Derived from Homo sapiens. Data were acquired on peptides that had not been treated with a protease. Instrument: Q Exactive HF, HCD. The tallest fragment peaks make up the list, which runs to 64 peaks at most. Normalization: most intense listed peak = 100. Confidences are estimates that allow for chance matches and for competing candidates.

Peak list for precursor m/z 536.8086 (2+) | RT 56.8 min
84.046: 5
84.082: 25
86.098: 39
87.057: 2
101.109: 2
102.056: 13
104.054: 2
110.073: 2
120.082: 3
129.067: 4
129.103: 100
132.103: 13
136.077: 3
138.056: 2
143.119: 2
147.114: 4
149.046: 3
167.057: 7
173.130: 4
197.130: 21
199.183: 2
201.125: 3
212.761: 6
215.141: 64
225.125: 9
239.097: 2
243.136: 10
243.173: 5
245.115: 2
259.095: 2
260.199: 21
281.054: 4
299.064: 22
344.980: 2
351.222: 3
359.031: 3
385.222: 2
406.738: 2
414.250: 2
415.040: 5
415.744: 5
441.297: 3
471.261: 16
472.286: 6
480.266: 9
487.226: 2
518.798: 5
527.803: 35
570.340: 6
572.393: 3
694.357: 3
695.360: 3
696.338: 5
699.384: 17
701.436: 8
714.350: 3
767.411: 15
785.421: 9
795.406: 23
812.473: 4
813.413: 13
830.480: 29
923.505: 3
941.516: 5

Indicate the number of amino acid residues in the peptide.
Residue count: 9.

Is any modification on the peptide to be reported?
Modifications to report: none.

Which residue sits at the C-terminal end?
Leucine or isoleucine, written L/I.

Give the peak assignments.
y1 +L 132.103, y2 +K 260.199, y5 +RGV 572.393, y6 +E 701.436, y6 2+ 351.222, y7 +E 830.480, y7 2+ 415.744, y8 2+ +I 472.286, b2 +EI 243.136, b6 714.350, b7 +V 813.413, b8 +K 941.516, b8 2+ 471.261, y2-NH3 243.173, y7-H2O 812.473, y7-H2O 2+ 406.738, b2-H2O 225.125, b6-H2O 696.338, b7-H2O 795.406, b8-H2O 923.505, a1 102.056, a2 215.141, a7 785.421, precursor-H2O 2+ 527.803, internal EE 259.095, internal RGVK 441.297, imm(E-H2O) 84.046, imm(K-NH3) 84.082, imm(L/I) 86.098, imm(K) 101.109

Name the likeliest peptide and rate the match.
EIEERGVKL [99%]

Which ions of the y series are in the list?
y1, y2, y5, y6, y7 and y8.